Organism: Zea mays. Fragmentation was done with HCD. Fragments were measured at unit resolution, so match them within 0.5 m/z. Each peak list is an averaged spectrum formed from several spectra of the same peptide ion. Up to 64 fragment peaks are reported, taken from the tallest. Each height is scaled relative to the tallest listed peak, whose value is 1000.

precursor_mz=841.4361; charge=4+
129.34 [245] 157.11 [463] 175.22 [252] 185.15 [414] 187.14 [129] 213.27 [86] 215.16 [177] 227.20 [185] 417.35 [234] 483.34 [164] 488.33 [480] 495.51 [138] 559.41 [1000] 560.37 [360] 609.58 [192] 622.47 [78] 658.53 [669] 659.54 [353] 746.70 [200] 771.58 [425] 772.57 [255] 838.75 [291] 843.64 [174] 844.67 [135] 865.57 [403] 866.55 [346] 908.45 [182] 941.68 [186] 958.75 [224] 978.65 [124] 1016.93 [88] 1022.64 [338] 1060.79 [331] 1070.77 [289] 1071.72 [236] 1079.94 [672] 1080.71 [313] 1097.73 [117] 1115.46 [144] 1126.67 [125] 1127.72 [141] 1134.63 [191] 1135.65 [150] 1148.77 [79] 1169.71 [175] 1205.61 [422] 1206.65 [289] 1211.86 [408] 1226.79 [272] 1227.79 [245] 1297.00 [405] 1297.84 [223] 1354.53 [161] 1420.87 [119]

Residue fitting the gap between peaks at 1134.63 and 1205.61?
Measured gap 70.98 versus residue mass 71.04: a match to alanine (A).

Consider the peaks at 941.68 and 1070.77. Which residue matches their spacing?
The spacing comes out at 129.09. That corresponds to glutamate (E), residue mass 129.04.

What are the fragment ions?
y1 +R	175.22
y3 +LE	417.35
y4 +A	488.33
y5 +A	559.41
y6 +V	658.53
y7 +L	771.58
y9 +VA	941.68
y10 +E	1070.77
y11 +V	1169.71
y12 +G	1226.79
y14 +GH	1420.87
y15++ +A	746.70
y17++ +LA	838.75
y21++	1079.94
y22++ +A	1115.46
b2 +AI	185.15
b10	1134.63
b11 +A	1205.61
b21++	1097.73
b23++ +VE	1211.86
b25++ +VA	1297.00
b5-NH3	483.34
y1-H2O or a2	157.11
y5 iso1	560.37
y6 iso1	659.54
y7 iso1	772.57
y10 iso1	1071.72
b10 iso1	1135.65
b11 iso1	1206.65
y12 iso1	1227.79

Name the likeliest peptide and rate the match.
{"AIISDFKDDEAPEQQLAAGHGVEVALVAALER": 0.99}